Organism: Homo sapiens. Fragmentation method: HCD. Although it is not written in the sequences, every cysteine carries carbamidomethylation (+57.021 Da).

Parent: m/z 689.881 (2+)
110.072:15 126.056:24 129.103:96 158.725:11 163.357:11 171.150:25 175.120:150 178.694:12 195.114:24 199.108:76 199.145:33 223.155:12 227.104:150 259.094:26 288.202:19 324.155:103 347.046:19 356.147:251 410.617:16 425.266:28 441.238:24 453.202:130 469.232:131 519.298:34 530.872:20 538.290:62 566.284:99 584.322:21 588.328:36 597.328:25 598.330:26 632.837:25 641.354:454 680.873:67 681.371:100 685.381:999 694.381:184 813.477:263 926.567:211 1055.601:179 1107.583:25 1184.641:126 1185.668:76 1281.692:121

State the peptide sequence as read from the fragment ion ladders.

For precursor m/z 689.881 and charge 2+: neutral mass 1377.747 Da.

y ladder from the C-terminus, baseline water + proton = 19.018:
y1 175.120: +156.102 = R
y2 288.202: +113.082 = L/I
y3 425.266: +137.064 = H
y4 588.328: +163.062 = Y
y5 685.381: +97.053 = P
y6 813.477: +128.096 = K
y7 926.567: +113.090 = L/I
y8 1055.601: +129.034 = E
y9 1184.641: +129.040 = E
y10 1281.692: +97.051 = P
Taking the last y ion from MH+ leaves 97.06 = P

Series: b; read from: N-terminus; start: a proton (1.007):
b2 195.114: +194.107 = perhaps P + P
b3 324.155: +129.041 = E
b4 453.202: +129.047 = E
b5 566.284: +113.082 = L/I
b6 694.381: +128.097 = K

It matches PPEELKPYHIR, which is 1377.740 Da by calculation. Note that the steps do not separate L from I.

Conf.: 0.99
Annotation: 685.381 y_5, 641.354 y_10(2+), 813.477 y_6, 356.147 int(PEE), 926.567 y_7, 694.381 b_6, 1055.601 y_8, 227.104 int(PE), 175.120 y_1, 469.232 b_8-17(2+), 453.202 b_4, 1184.641 y_9, 1281.692 y_10, 324.155 b_3, 681.371 precursor-17(2+), 566.284 b_5, 199.108 int(PE-28), 680.873 precursor-18(2+), 538.290 a_5, 588.328 y_4, 519.298 y_8-18(2+), 425.266 y_3, 259.094 int(EE), 597.328 int(PEELK), 632.837 y_10-17(2+), 195.114 b_2, 584.322 y_9-17(2+), 288.202 y_2, 110.072 imm H